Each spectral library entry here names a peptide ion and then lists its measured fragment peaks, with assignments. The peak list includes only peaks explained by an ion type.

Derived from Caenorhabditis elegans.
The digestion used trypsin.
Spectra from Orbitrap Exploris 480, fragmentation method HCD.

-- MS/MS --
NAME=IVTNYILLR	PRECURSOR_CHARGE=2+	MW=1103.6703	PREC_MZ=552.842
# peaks
136.075[86] imm Y
173.127[40] internal-VT-CO
175.119[172] y1
185.164[698] a2
201.122[83] internal-VT
213.158[282] b2
216.097[65] internal-TN
379.160[42] internal-TNY
401.286[112] y3
514.368[150] y4
677.429[155] y5
791.473[154] y6
799.470[106] b7-H2O
875.488[71] y7-NH3
892.520[1000] y7
991.590[157] y8
Reliability: high

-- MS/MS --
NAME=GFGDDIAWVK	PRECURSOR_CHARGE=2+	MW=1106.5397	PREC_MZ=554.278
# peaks
120.080[559] imm F
129.102[61] y1-H2O
130.086[55] y1-NH3
147.112[139] y1
157.133[16] internal-IA-CO
159.091[35] imm W
173.054[11] internal-GD
177.101[1000] a2
185.127[27] internal-IA
205.096[186] b2
246.180[86] y2
258.122[29] internal-AW
262.118[33] b3
288.081[17] internal-GDD
300.154[21] internal-DIA
344.146[11] internal-DDI
401.166[11] internal-GDDI
415.179[12] internal-DDIA
432.257[105] y3
474.161[18] b5-H2O
486.229[15] internal-DIAW
503.295[117] y4
545.269[31] precursor-H2O²⁺
616.374[59] y5
658.282[63] b7-H2O
731.405[89] y6
846.432[76] y7
903.451[452] y8
Reliability: high